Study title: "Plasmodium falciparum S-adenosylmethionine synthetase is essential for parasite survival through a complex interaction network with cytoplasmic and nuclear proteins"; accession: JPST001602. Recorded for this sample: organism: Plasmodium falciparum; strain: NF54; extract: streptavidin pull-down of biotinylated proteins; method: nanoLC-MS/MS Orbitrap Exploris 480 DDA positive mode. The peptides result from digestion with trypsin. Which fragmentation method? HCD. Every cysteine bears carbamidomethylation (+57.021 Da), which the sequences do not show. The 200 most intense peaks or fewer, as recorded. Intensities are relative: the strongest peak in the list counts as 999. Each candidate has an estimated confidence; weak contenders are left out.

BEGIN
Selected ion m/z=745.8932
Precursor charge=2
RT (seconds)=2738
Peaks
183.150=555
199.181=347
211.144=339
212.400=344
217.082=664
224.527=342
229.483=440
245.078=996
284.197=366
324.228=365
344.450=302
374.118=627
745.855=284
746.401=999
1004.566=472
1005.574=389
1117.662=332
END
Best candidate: DEEINEILQFLK 90%
Modified residues: none
Elemental formula: C67H107N15O23
Calculated mass: 1489.7664 Da
Intensity explained: 43%
Bonds covered: 3 of 11
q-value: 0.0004
Measured neutral mass: 1489.772 Da
Stretches of unproven order: D1-E2, N5-K12
Assignments:
1004.566	y8
1117.662	y9
245.078	b2
374.118	b3
217.082	a2
1005.574	y8 13C